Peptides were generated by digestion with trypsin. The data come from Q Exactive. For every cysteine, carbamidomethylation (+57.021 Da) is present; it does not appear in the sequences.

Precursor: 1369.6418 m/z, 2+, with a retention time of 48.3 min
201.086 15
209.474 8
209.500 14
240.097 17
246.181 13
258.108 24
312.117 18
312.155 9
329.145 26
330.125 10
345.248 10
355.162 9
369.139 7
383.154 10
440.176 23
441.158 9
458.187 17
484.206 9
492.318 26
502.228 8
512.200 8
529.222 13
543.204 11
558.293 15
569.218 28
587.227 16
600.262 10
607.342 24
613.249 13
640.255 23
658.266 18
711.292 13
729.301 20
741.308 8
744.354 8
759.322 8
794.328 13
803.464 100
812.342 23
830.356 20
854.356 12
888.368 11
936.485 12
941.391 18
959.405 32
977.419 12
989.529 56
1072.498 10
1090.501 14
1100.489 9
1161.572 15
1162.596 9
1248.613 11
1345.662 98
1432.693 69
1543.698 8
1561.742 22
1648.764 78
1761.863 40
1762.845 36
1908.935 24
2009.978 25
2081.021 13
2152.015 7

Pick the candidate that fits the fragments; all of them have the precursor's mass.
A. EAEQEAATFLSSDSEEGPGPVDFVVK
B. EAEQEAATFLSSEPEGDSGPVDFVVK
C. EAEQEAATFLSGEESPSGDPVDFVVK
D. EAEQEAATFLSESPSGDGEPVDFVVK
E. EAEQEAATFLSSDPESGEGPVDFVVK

EAEQEAATFLSESPSGDGEPVDFVVK, choice D. Number of matched b and y ions: 21 for A, 23 for B, 21 for C, 26 for D and 22 for E.

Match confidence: 99%
Peak identities: 201.086 b2; 240.097 EQ-18 internal; 246.181 y2; 258.108 EQ internal; 312.117 b3-18; 312.155 PVD internal; 329.145 AEQ internal; 330.125 b3; 345.248 y3; 440.176 b4-18; 441.158 b4-17; 458.187 b4; 492.318 y4; 543.204 PSGDGE internal; 558.293 PVDFV internal; 569.218 b5-18; 587.227 b5; 607.342 y5; 640.255 b6-18; 658.266 b6; 711.292 b7-18; 729.301 b7; 803.464 y7; 812.342 b8-18; 830.356 b8; 959.405 b9-18; 977.419 b9; 989.529 y9; 1072.498 b10-18; 1090.501 b10; 1161.572 y11; 1248.613 y12; 1345.662 y13; 1432.693 y14; 1543.698 y15-18; 1561.742 y15; 1648.764 y16; 1761.863 y17; 1908.935 y18; 2009.978 y19; 2081.021 y20; 2152.015 y21